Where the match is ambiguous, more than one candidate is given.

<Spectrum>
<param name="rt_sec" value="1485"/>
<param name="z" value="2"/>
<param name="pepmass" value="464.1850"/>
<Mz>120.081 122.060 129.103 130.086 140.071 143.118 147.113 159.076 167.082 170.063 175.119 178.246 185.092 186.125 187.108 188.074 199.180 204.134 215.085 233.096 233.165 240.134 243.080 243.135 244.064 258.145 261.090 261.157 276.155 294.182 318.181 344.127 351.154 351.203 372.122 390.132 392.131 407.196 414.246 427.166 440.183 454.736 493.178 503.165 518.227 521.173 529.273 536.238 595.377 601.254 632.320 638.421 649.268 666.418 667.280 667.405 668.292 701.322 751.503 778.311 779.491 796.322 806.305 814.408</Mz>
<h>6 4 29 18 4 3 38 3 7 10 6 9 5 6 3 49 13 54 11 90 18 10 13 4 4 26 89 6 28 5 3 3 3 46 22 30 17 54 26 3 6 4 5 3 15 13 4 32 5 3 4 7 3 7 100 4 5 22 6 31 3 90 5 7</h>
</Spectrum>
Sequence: MEMEMEK (99%)
Precursor mass error: +0.7 ppm; Bond coverage: 6 of 6; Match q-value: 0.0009; Source protein: Uncharacterized protein (Moth_0317, Q2RLN8); Residues: 1-7; Taxon: Moorella thermoacetica; Neutral mass: 926.355 Da; Stretches of unproven order: none
Peak identities:
129.10 y1-H2O
130.09 y1-NH3
147.11 y1
233.10 a2
243.08 b2-H2O
258.15 y2-H2O
261.09 b2
276.16 y2
372.12 internal EME-H2O
390.13 internal EME
392.13 b3
407.20 y3
493.18 a4
503.17 b4-H2O
518.23 y4-H2O
521.17 b4
536.24 y4
649.27 y5-H2O
667.28 y5
778.31 y6-H2O
796.32 y6
Another precursor seems to contribute: LLGDDPAAR (2+), giving y1 175.12, y4 414.25, y5 529.27, y7 701.32, y8 814.41

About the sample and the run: Organism of origin: Moorella thermoacetica ATCC 39073. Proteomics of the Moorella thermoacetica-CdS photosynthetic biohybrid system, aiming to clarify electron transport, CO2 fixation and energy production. Conditions of this sample: strain: ATCC 39073. Digest: trypsin. Recorded with HCD fragmentation (instrument: Orbitrap Fusion Lumos).